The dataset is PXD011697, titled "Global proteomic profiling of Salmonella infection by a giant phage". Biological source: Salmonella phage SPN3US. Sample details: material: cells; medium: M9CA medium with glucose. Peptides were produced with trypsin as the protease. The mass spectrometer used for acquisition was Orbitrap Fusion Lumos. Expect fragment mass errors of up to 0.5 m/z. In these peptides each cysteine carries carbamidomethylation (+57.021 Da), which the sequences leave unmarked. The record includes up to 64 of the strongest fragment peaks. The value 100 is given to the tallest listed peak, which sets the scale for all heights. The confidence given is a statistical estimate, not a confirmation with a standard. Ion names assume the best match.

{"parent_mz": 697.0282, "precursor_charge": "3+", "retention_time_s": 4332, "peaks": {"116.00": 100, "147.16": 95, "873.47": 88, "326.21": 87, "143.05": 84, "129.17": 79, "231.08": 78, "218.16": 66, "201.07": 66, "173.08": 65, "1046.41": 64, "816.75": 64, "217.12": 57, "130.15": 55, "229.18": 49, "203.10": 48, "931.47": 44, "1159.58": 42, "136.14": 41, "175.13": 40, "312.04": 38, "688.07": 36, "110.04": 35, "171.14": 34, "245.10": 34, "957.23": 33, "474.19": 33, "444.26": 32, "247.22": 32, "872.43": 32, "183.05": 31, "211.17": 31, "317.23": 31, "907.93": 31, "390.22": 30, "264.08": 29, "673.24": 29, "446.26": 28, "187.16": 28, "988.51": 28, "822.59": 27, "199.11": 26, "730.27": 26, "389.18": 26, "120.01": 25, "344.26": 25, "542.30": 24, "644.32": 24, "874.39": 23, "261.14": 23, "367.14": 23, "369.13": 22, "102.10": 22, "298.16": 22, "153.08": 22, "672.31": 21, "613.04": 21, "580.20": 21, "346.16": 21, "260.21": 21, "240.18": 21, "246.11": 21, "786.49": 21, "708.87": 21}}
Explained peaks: 147.16 y1, 218.16 y2, 317.23 y3, 446.26 y4, 931.47 y8, 1046.41 y9, 1159.58 y10, 644.32 y11²⁺, 708.87 y12²⁺, 816.75 y14²⁺, 873.47 y15²⁺, 988.51 y17²⁺, 201.07 b2, 344.26 b3, 673.24 b6, 822.59 b14²⁺, 183.05 b2-H2O, 173.08 a2, 580.20 y10²⁺ or b10²⁺
Plausible peptides: {"ISE[Methyl]LSEEQIDTLRDEVAK": "probable, 90%"}
Mods: methylation on E3
Theoretical neutral mass: 2088.0586 Da
Error: +2.0 ppm
Bonds covered: 13 of 17
Order taken from the database: S5-E6, T11-D14